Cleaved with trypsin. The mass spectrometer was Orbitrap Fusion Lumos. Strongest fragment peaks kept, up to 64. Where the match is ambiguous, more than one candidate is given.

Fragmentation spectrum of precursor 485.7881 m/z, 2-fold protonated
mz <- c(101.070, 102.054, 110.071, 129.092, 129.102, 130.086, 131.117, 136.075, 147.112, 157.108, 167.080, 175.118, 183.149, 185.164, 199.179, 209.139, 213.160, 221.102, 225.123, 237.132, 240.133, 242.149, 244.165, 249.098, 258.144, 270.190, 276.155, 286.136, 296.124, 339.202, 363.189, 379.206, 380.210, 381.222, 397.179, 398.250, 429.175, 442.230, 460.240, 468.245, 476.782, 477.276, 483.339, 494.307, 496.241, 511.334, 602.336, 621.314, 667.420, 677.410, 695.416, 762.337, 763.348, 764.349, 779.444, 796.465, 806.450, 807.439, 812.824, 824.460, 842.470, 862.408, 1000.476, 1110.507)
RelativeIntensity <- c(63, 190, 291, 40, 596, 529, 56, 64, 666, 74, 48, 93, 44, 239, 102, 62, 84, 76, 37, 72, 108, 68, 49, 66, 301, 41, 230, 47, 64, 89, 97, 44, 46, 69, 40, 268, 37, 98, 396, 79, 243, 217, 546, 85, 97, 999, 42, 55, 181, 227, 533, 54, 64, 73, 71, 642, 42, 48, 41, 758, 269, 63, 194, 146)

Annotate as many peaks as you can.
| m/z | ion |
|---|---|
| 147.112 | y1 +K |
| 276.155 | y2 +E |
| 363.189 | y3 +S |
| 460.240 | y4 +P |
| 270.190 | b2 +RI |
| 398.250 | b3 +Q |
| 511.334 | b4 +L |
| 695.416 | b6 +PS |
| 824.460 | b7 +E |
| 129.102 | y1-H2O |
| 130.086 | y1-NH3 |
| 258.144 | y2-H2O |
| 442.230 | y4-H2O |
| 381.222 | b3-NH3 |
| 494.307 | b4-NH3 |
| 677.410 | b6-H2O |
| 806.450 | b7-H2O |
| 807.439 | b7-NH3 |
| 483.339 | a4 |
| 667.420 | a6 |
| 796.465 | a7 |
| 476.782 | parent-H2O++ |
| 477.276 | parent-NH3++ |
| 242.149 | int. IQ |
| 339.202 | int. QLP |
| 101.070 | imm. Q |
| 102.054 | imm. E |

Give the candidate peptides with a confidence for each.
RIQLPSEK
Posterior probability: 99%

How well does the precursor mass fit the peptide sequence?
theoretical_mz=485.7876; error=+0.9 ppm.

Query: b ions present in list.
b2, b3, b4, b6 and b7.